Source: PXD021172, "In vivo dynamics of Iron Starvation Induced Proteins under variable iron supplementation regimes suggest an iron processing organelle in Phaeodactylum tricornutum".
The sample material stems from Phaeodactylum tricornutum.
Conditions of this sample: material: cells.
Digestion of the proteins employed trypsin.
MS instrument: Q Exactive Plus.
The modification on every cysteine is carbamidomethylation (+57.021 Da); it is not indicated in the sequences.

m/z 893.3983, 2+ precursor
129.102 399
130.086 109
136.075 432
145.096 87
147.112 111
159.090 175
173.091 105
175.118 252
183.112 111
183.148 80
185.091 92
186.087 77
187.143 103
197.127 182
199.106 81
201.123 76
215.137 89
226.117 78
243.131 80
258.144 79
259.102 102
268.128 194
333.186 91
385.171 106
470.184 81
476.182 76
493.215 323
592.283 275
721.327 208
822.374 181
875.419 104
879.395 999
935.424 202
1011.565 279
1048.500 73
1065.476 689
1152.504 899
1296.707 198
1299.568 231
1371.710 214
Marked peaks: no assignments
Leading candidate: unknown
Precursor neutral mass: 1784.782 Da